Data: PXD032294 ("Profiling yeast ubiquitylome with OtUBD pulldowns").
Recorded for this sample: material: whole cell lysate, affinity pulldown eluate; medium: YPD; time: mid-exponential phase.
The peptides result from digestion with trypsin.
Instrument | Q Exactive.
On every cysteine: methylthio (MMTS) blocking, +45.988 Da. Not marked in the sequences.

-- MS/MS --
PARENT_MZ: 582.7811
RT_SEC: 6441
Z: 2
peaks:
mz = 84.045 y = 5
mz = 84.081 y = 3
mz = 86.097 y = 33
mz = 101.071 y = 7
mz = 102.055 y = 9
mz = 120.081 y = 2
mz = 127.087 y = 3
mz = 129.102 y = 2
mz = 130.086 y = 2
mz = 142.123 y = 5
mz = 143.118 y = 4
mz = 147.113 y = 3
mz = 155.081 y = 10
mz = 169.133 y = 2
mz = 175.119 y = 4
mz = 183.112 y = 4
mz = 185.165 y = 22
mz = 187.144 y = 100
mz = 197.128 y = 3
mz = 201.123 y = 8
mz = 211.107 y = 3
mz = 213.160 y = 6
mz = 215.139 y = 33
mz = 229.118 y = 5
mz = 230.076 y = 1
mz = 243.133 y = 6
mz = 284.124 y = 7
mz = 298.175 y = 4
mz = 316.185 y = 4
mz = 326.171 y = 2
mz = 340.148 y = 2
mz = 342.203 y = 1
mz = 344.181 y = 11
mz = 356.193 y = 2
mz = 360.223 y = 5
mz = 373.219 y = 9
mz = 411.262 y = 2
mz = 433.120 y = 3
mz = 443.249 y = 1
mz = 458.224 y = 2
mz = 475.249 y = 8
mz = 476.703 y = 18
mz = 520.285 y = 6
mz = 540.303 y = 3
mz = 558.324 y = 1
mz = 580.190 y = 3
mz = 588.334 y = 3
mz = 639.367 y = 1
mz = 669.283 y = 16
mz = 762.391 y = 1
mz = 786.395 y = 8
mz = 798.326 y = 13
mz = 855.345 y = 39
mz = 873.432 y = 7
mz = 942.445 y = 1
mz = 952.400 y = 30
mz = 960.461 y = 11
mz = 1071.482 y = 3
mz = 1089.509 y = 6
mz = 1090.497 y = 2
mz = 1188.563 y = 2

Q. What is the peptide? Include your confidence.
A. {"IVPGECFPTR": "firm, 99%"}

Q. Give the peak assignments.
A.
ion	m/z
E-H2O immonium	84.045
L/I immonium	86.097
E immonium	102.055
F immonium	120.081
y1	175.119
a2	185.165
b2	213.160
internal PGE	284.124
y3-NH3	356.193
y3	373.219
internal PGEC	433.120
y8++	476.703
y4	520.285
internal PGECF	580.190
y5	669.283
y6	798.326
y7	855.345
y8	952.400

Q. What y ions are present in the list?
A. y1, y3, y4, y5, y6, y7 and y8.